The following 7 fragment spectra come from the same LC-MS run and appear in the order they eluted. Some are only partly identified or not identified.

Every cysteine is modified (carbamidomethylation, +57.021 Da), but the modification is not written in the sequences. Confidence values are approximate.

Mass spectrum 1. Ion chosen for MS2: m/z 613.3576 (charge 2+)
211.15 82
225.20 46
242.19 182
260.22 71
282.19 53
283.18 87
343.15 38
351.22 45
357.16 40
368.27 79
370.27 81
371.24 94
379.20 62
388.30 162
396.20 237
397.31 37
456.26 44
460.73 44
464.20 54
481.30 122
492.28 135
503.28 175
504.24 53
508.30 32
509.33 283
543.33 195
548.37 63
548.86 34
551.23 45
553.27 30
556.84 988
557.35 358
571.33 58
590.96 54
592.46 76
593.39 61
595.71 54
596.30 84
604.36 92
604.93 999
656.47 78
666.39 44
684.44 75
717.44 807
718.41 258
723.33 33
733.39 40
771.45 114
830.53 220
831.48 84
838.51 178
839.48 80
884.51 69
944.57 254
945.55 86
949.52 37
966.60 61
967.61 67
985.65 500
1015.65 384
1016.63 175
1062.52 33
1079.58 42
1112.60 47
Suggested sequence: LPANITIDQLK (prob. 0.99)
Ion assignments:
211.15 82 b2
225.20 46 n/a
242.19 182 y2-H2O
260.22 71 y2
282.19 53 b3
283.18 87 n/a
343.15 38 n/a
351.22 45 n/a
357.16 40 n/a
368.27 79 a4
370.27 81 y3-H2O
371.24 94 y3-NH3
379.20 62 b4-NH3
388.30 162 y3
396.20 237 b4
397.31 37 b4 isotope
456.26 44 n/a
460.73 44 n/a
464.20 54 n/a
481.30 122 a5
492.28 135 b5-NH3
503.28 175 y4
504.24 53 y4 isotope
508.30 32 y9++
509.33 283 b5
543.33 195 n/a
548.37 63 n/a
548.86 34 n/a
551.23 45 n/a
553.27 30 n/a
556.84 988 y10++
557.35 358 n/a
571.33 58 n/a
590.96 54 n/a
592.46 76 b6-H2O
593.39 61 n/a
595.71 54 n/a
596.30 84 n/a
604.36 92 precursor-H2O++
604.93 999 n/a
656.47 78 n/a
666.39 44 n/a
684.44 75 n/a
717.44 807 y6
718.41 258 y6 isotope
723.33 33 b7
733.39 40 n/a
771.45 114 n/a
830.53 220 y7
831.48 84 y7 isotope
838.51 178 b8
839.48 80 b8 isotope
884.51 69 n/a
944.57 254 y8
945.55 86 y8 isotope
949.52 37 b9-NH3
966.60 61 b9
967.61 67 n/a
985.65 500 n/a
1015.65 384 y9
1016.63 175 y9 isotope
1062.52 33 b10-NH3
1079.58 42 b10
1112.60 47 y10

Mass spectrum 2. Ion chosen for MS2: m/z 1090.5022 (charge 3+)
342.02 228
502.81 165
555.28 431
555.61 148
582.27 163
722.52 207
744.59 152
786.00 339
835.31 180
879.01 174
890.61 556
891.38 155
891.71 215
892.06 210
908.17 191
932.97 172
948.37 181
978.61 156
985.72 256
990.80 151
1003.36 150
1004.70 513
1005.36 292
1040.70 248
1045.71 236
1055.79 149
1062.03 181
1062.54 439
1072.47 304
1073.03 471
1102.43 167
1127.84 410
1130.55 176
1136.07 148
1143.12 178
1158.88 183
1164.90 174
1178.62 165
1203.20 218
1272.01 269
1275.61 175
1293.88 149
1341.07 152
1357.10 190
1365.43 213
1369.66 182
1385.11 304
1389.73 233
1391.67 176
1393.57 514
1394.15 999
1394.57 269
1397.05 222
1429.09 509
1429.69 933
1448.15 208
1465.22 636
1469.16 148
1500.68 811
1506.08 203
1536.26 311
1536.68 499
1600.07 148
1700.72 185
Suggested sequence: AQAAAAGNDDMMGGM(+15.99)GM(+15.99)SPNLEINPTHPVVLK (prob. 0.65) or AQAAAAGNDDMM(+15.99)GGMGM(+15.99)SPNLEINPTHPVVLK (prob. 0.10) or AQAAAAGNDDMM(+15.99)GGM(+15.99)GMSPNLEINPTHPVVLK (prob. 0.05)
Same sequence; the site is what is uncertain.
Ion assignments, assuming the first:
342.02 228 b4
502.81 165 y9++
555.28 431 y5
555.61 148 n/a
582.27 163 n/a
722.52 207 n/a
744.59 152 n/a
786.00 339 y14++
835.31 180 n/a
879.01 174 n/a
890.61 556 y8
891.38 155 n/a
891.71 215 n/a
892.06 210 n/a
908.17 191 n/a
932.97 172 n/a
948.37 181 n/a
978.61 156 n/a
985.72 256 n/a
990.80 151 n/a
1003.36 150 b21-H2O++
1004.70 513 y9
1005.36 292 y18++
1040.70 248 n/a
1045.71 236 n/a
1055.79 149 n/a
1062.03 181 y20++
1062.54 439 n/a
1072.47 304 n/a
1073.03 471 n/a
1102.43 167 n/a
1127.84 410 y21++
1130.55 176 n/a
1136.07 148 n/a
1143.12 178 n/a
1158.88 183 n/a
1164.90 174 n/a
1178.62 165 n/a
1203.20 218 n/a
1272.01 269 n/a
1275.61 175 n/a
1293.88 149 n/a
1341.07 152 n/a
1357.10 190 n/a
1365.43 213 y25++
1369.66 182 n/a
1385.11 304 n/a
1389.73 233 n/a
1391.67 176 n/a
1393.57 514 y26++
1394.15 999 n/a
1394.57 269 n/a
1397.05 222 n/a
1429.09 509 y27++
1429.69 933 n/a
1448.15 208 n/a
1465.22 636 n/a
1469.16 148 n/a
1500.68 811 y29++
1506.08 203 b30++
1536.26 311 n/a
1536.68 499 n/a
1600.07 148 y31++
1700.72 185 n/a

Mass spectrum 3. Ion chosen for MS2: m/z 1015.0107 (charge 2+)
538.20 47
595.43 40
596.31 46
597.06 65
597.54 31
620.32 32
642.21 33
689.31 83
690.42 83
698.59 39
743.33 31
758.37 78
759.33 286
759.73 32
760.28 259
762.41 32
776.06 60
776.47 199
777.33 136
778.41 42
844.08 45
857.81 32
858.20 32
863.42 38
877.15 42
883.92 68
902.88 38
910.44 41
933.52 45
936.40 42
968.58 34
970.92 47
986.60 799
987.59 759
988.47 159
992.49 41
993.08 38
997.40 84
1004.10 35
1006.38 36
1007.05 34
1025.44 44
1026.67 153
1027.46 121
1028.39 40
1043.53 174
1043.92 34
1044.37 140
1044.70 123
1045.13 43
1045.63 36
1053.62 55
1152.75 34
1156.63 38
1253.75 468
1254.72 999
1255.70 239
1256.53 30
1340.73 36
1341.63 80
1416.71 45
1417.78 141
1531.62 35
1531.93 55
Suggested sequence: GVNVENYPGIPEASGGDIIK (prob. 0.90)
Ion assignments:
538.20 47 n/a
595.43 40 b6-H2O
596.31 46 b6-NH3
597.06 65 n/a
597.54 31 n/a
620.32 32 n/a
642.21 33 n/a
689.31 83 y7
690.42 83 n/a
698.59 39 n/a
743.33 31 y8-NH3
758.37 78 b7-H2O
759.33 286 b7-NH3
759.73 32 n/a
760.28 259 n/a
762.41 32 n/a
776.06 60 n/a
776.47 199 b7
777.33 136 n/a
778.41 42 n/a
844.08 45 n/a
857.81 32 n/a
858.20 32 n/a
863.42 38 n/a
877.15 42 n/a
883.92 68 n/a
902.88 38 n/a
910.44 41 n/a
933.52 45 n/a
936.40 42 n/a
968.58 34 y10-H2O
970.92 47 n/a
986.60 799 y10
987.59 759 n/a
988.47 159 n/a
992.49 41 n/a
993.08 38 n/a
997.40 84 n/a
1004.10 35 n/a
1006.38 36 n/a
1007.05 34 n/a
1025.44 44 b10-H2O
1026.67 153 b10-NH3
1027.46 121 n/a
1028.39 40 n/a
1043.53 174 b10
1043.92 34 n/a
1044.37 140 n/a
1044.70 123 n/a
1045.13 43 n/a
1045.63 36 n/a
1053.62 55 n/a
1152.75 34 n/a
1156.63 38 y12
1253.75 468 y13
1254.72 999 n/a
1255.70 239 n/a
1256.53 30 n/a
1340.73 36 b13
1341.63 80 n/a
1416.71 45 y14
1417.78 141 n/a
1531.62 35 n/a
1531.93 55 n/a

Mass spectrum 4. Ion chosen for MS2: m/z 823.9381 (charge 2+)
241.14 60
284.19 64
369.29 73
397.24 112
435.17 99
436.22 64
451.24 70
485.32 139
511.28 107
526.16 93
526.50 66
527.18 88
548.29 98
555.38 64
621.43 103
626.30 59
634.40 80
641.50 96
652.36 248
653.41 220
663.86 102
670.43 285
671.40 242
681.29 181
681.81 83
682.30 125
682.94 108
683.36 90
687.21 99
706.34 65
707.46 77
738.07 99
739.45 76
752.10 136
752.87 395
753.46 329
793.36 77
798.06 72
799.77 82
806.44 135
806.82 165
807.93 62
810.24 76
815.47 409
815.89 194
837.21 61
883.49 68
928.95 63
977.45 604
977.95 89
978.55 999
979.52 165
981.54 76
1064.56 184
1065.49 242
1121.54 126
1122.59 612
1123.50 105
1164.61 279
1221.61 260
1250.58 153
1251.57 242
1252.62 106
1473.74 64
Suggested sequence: GLLLEGSPSSSALM(+15.99)LR (prob. 0.99)
Ion assignments:
241.14 60 n/a
284.19 64 b3
369.29 73 a4
397.24 112 b4
435.17 99 y3
436.22 64 n/a
451.24 70 n/a
485.32 139 n/a
511.28 107 n/a
526.16 93 b5
526.50 66 n/a
527.18 88 n/a
548.29 98 y4
555.38 64 a6
621.43 103 n/a
626.30 59 y12++
634.40 80 n/a
641.50 96 n/a
652.36 248 b7-H2O
653.41 220 n/a
663.86 102 n/a
670.43 285 b7
671.40 242 n/a
681.29 181 n/a
681.81 83 n/a
682.30 125 n/a
682.94 108 n/a
683.36 90 n/a
687.21 99 n/a
706.34 65 y6
707.46 77 n/a
738.07 99 n/a
739.45 76 a8
752.10 136 n/a
752.87 395 n/a
753.46 329 n/a
793.36 77 y7
798.06 72 n/a
799.77 82 n/a
806.44 135 n/a
806.82 165 n/a
807.93 62 n/a
810.24 76 n/a
815.47 409 n/a
815.89 194 precursor-NH3++
837.21 61 n/a
883.49 68 n/a
928.95 63 n/a
977.45 604 y9
977.95 89 n/a
978.55 999 n/a
979.52 165 n/a
981.54 76 n/a
1064.56 184 y10
1065.49 242 n/a
1121.54 126 y11
1122.59 612 n/a
1123.50 105 n/a
1164.61 279 n/a
1221.61 260 n/a
1250.58 153 y12
1251.57 242 n/a
1252.62 106 n/a
1473.74 64 n/a

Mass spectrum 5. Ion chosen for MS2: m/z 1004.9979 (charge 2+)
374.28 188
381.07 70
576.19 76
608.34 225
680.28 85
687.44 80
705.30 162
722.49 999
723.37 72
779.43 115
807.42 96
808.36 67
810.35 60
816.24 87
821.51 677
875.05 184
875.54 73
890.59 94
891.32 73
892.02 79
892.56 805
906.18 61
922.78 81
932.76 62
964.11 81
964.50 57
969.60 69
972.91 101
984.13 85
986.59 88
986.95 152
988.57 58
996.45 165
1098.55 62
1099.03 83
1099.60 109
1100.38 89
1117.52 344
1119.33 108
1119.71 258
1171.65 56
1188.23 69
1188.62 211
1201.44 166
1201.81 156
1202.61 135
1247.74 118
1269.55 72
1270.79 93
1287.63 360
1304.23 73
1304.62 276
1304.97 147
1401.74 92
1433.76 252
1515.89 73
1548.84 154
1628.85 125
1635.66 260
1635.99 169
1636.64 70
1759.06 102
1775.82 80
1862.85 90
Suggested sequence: M(+15.99)LLSDEGQNLAVNNLFSK (prob. 0.99)
Ion assignments:
374.28 188 b3
381.07 70 n/a
576.19 76 b5
608.34 225 y5
680.28 85 n/a
687.44 80 b6-H2O
705.30 162 b6
722.49 999 y6
723.37 72 y6 isotope
779.43 115 n/a
807.42 96 n/a
808.36 67 n/a
810.35 60 n/a
816.24 87 n/a
821.51 677 y7
875.05 184 y16++
875.54 73 y8-NH3
890.59 94 b8
891.32 73 n/a
892.02 79 n/a
892.56 805 y8
906.18 61 n/a
922.78 81 y17-H2O++
932.76 62 n/a
964.11 81 n/a
964.50 57 n/a
969.60 69 n/a
972.91 101 n/a
984.13 85 n/a
986.59 88 n/a
986.95 152 n/a
988.57 58 y9-NH3
996.45 165 n/a
1098.55 62 n/a
1099.03 83 n/a
1099.60 109 b10-H2O
1100.38 89 n/a
1117.52 344 b10
1119.33 108 n/a
1119.71 258 y10
1171.65 56 b11-NH3
1188.23 69 n/a
1188.62 211 b11
1201.44 166 n/a
1201.81 156 n/a
1202.61 135 n/a
1247.74 118 y11
1269.55 72 b12-H2O
1270.79 93 n/a
1287.63 360 b12
1304.23 73 n/a
1304.62 276 y12
1304.97 147 n/a
1401.74 92 b13
1433.76 252 y13
1515.89 73 b14
1548.84 154 y14
1628.85 125 b15
1635.66 260 n/a
1635.99 169 y15
1636.64 70 n/a
1759.06 102 n/a
1775.82 80 b16
1862.85 90 b17

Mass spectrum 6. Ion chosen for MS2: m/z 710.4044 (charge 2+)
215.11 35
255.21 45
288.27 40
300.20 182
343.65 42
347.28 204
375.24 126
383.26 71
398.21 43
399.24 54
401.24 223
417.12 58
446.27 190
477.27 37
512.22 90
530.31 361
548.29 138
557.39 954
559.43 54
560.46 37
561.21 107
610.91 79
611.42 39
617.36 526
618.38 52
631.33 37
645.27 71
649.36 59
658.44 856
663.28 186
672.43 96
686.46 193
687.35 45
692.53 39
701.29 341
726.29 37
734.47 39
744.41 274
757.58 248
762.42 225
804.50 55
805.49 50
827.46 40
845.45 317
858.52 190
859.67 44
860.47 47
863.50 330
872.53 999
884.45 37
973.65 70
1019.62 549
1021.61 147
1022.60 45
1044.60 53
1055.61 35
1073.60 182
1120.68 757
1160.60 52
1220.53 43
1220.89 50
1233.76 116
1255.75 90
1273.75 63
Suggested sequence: SVITFDVTPISIK (prob. 0.99)
Ion assignments:
215.11 35 n/a
255.21 45 n/a
288.27 40 n/a
300.20 182 b3
343.65 42 n/a
347.28 204 y3
375.24 126 n/a
383.26 71 b4-H2O
398.21 43 n/a
399.24 54 n/a
401.24 223 b4
417.12 58 n/a
446.27 190 n/a
477.27 37 n/a
512.22 90 n/a
530.31 361 b5-H2O
548.29 138 b5
557.39 954 y5
559.43 54 n/a
560.46 37 n/a
561.21 107 y10++
610.91 79 n/a
611.42 39 n/a
617.36 526 y11++
618.38 52 n/a
631.33 37 n/a
645.27 71 b6-H2O
649.36 59 n/a
658.44 856 y6
663.28 186 b6
672.43 96 n/a
686.46 193 n/a
687.35 45 n/a
692.53 39 n/a
701.29 341 precursor-H2O++
726.29 37 n/a
734.47 39 a7
744.41 274 b7-H2O
757.58 248 y7
762.42 225 b7
804.50 55 n/a
805.49 50 n/a
827.46 40 n/a
845.45 317 b8-H2O
858.52 190 n/a
859.67 44 n/a
860.47 47 n/a
863.50 330 b8
872.53 999 y8
884.45 37 n/a
973.65 70 n/a
1019.62 549 y9
1021.61 147 n/a
1022.60 45 n/a
1044.60 53 n/a
1055.61 35 b10-H2O
1073.60 182 b10
1120.68 757 y10
1160.60 52 b11
1220.53 43 n/a
1220.89 50 n/a
1233.76 116 y11
1255.75 90 b12-H2O
1273.75 63 b12

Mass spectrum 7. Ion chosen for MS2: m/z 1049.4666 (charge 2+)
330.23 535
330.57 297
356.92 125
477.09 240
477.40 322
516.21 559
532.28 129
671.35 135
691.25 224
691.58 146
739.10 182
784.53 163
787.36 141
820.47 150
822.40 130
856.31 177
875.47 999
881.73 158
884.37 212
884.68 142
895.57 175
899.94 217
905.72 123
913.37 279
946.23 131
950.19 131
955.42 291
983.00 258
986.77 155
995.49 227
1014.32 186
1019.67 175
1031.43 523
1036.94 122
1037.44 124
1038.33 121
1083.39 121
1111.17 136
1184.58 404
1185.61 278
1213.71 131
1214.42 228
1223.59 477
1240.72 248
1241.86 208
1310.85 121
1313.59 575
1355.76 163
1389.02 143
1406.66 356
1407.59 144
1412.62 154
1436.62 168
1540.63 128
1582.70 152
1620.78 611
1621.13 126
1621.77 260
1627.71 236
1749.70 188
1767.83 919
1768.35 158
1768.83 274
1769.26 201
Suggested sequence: ALDPWYEANYPDFPPM(+15.99)R (prob. 0.90)
Ion assignments:
330.23 535 n/a
330.57 297 n/a
356.92 125 n/a
477.09 240 n/a
477.40 322 n/a
516.21 559 y4
532.28 129 n/a
671.35 135 n/a
691.25 224 n/a
691.58 146 n/a
739.10 182 n/a
784.53 163 n/a
787.36 141 n/a
820.47 150 n/a
822.40 130 n/a
856.31 177 n/a
875.47 999 y7 or b7
881.73 158 n/a
884.37 212 n/a
884.68 142 n/a
895.57 175 n/a
899.94 217 y14++
905.72 123 n/a
913.37 279 n/a
946.23 131 n/a
950.19 131 n/a
955.42 291 n/a
983.00 258 n/a
986.77 155 n/a
995.49 227 n/a
1014.32 186 n/a
1019.67 175 n/a
1031.43 523 n/a
1036.94 122 n/a
1037.44 124 n/a
1038.33 121 n/a
1083.39 121 n/a
1111.17 136 n/a
1184.58 404 n/a
1185.61 278 n/a
1213.71 131 n/a
1214.42 228 n/a
1223.59 477 y10
1240.72 248 n/a
1241.86 208 n/a
1310.85 121 n/a
1313.59 575 n/a
1355.76 163 n/a
1389.02 143 n/a
1406.66 356 n/a
1407.59 144 n/a
1412.62 154 n/a
1436.62 168 n/a
1540.63 128 n/a
1582.70 152 b13
1620.78 611 n/a
1621.13 126 n/a
1621.77 260 n/a
1627.71 236 n/a
1749.70 188 n/a
1767.83 919 n/a
1768.35 158 n/a
1768.83 274 n/a
1769.26 201 n/a

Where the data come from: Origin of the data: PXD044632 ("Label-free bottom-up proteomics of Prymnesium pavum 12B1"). Sample origin: Prymnesium parvum. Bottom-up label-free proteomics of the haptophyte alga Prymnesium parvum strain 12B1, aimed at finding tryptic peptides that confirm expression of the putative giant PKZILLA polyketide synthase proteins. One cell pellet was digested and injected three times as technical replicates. Enzymatic digestion was performed using trypsin. Instrument used: Orbitrap Fusion. Fragmentation used: CID. Expect fragment mass errors of up to 0.5 m/z.